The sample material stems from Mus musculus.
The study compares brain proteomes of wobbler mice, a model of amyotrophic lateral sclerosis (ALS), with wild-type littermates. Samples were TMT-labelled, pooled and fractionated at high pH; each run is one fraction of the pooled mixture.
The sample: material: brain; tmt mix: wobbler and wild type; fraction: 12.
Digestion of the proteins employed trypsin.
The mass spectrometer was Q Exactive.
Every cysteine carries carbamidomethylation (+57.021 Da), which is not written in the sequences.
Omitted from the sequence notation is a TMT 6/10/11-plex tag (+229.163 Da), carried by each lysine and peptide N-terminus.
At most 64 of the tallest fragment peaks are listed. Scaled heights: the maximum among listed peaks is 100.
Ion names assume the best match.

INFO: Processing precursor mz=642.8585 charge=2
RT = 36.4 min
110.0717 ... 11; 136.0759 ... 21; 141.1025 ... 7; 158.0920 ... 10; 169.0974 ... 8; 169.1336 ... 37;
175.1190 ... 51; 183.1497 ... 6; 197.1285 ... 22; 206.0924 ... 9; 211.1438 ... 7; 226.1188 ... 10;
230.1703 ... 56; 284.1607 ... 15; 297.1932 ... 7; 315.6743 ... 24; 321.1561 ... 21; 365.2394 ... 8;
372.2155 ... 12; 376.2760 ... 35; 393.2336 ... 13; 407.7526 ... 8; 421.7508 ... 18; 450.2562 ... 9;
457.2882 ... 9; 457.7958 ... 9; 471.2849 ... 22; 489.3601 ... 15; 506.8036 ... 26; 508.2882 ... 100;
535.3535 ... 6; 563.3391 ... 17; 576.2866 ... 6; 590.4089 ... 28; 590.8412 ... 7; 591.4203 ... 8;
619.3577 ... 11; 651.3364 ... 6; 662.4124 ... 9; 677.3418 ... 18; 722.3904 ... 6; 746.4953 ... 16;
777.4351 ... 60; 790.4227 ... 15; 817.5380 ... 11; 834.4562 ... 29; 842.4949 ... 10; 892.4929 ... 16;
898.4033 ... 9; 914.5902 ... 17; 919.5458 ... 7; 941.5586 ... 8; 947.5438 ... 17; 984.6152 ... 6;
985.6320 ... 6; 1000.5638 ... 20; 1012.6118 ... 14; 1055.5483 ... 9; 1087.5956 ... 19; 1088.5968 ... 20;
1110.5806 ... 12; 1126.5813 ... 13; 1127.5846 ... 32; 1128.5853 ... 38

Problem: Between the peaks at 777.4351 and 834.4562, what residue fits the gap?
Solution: Here the gap is 57.0211, a match for glycine (G) with its residue mass of 57.0215.

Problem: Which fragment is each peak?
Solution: immonium Y (136.0759) | y1-NH3+ (158.0920) | y1+ (175.1190) | whole tag (230.1703) | y2-NH3+ (321.1561) | a1+ (365.2394) | b1+ (393.2336) | b2+ (450.2562) | y4+ (508.2882) | b3+ (563.3391) | b4+ (662.4124) | y6+ (722.3904) | b5+ (777.4351) | b6+ (834.4562) | y8+ (892.4929) | a7+ (919.5458) | b7+ (947.5438)

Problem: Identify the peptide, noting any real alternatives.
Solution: YGIVDGIYR - 0.99

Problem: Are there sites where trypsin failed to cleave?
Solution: No site was missed.